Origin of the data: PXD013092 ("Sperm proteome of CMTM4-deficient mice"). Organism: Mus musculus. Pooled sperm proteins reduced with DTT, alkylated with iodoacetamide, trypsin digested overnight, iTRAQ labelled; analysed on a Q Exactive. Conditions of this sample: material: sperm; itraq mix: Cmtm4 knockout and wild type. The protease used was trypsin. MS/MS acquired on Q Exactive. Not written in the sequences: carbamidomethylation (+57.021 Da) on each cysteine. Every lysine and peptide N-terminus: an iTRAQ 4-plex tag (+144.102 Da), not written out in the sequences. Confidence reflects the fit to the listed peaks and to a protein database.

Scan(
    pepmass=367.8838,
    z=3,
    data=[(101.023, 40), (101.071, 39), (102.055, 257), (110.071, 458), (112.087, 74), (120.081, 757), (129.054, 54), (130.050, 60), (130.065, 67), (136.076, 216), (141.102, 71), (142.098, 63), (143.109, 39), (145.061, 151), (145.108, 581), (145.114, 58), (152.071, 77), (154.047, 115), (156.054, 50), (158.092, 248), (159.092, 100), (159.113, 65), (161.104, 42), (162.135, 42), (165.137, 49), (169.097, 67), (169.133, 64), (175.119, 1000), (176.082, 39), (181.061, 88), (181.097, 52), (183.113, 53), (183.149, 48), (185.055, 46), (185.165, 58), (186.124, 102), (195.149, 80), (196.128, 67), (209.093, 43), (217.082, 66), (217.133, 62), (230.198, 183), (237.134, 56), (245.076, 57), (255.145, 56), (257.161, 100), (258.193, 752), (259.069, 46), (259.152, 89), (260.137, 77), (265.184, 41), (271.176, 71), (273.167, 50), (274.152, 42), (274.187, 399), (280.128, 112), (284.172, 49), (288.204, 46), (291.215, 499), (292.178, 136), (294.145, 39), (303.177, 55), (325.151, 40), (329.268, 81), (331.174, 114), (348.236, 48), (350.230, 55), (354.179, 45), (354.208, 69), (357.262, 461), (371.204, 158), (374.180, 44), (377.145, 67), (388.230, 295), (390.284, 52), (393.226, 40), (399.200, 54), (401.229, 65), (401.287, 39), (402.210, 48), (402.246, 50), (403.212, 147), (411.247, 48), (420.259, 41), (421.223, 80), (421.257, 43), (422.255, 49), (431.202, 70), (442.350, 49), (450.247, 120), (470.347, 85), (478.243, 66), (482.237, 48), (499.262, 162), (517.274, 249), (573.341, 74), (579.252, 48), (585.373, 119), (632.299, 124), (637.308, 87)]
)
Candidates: {"LVLDENVR": 0.99}
Elemental formula: C45[13C]3H84N13[15N]O15 | Explained intensity: 44% | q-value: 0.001 | Source protein: Phosphatidylglycerophosphatase and protein-tyrosine phosphatase 1 (Ptpmt1, Q66GT5) | Species: Mus musculus | Neutral mass: 1100.630 Da | Order not fixed by the main ion series: none
Peak assignments:
- 102.055: immonium E
- 112.087: immonium R-NH3
- 145.108: cleaved tag
- 158.092: y1-NH3
- 175.119: y1
- 230.198: a1
- 257.161: y2-NH3
- 258.193: b1
- 274.187: y2
- 329.268: a2
- 357.262: b2
- 371.204: y3-NH3
- 388.230: y3
- 442.350: a3
- 470.347: b3
- 499.262: y4-H2O
- 517.274: y4
- 585.373: b4
- 632.299: y5